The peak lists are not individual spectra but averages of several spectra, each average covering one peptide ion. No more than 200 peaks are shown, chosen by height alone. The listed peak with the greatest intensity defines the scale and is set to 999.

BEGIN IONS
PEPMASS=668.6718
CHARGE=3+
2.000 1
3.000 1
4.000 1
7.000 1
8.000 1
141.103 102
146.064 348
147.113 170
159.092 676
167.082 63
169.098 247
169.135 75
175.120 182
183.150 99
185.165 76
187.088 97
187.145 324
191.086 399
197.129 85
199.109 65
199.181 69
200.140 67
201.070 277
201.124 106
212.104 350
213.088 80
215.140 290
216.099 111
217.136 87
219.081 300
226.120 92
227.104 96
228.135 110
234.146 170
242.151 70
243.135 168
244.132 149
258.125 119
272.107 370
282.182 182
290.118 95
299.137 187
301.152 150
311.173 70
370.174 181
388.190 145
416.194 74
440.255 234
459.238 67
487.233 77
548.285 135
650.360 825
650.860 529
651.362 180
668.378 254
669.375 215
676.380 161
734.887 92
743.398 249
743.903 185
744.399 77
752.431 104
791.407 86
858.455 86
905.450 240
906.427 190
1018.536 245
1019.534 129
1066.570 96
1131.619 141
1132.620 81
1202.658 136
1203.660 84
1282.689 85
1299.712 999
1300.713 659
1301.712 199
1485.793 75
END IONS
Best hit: MSASAAWPALLNDKWQSK, 99%
Molecular formula: C90H138N24O26S
Monoisotopic mass: 2002.9935 Da
Bond coverage: 13 of 17
Order not fixed by the main ion series: M1-S2, S4-A6, W15-Q16
Annotated peaks: 141.10 PA-CO internal | 147.11 y1 | 159.09 Imm-W | 169.10 PA internal | 191.09 a2 | 200.14 LN-CO internal | 201.07 b2-H2O | 216.10 QS internal | 219.08 b2 | 228.14 LN internal | 234.15 y2 | 244.13 DK internal | 258.13 AW internal | 272.11 b3-H2O | 282.18 PAL internal | 290.12 b3 | 301.15 ASAA internal | 416.19 SAAW internal | 548.29 y4 | 650.36 y11++ | 650.86 y11++ isotope | 651.36 y11++ 2nd isotope | 676.38 y5 | 734.89 y12-NH3++ | 743.40 y12++ | 743.90 y12++ isotope | 744.40 y12++ 2nd isotope | 791.41 y6 | 905.45 y7 | 1018.54 y8 | 1019.53 y8 isotope | 1131.62 y9 | 1132.62 y9 isotope | 1202.66 y10 | 1203.66 y10 isotope | 1282.69 y11-NH3 | 1299.71 y11 | 1300.71 y11 isotope | 1301.71 y11 2nd isotope | 1485.79 y12

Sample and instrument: The sample analysed here came from Escherichia coli. Fragment ions were generated by HCD.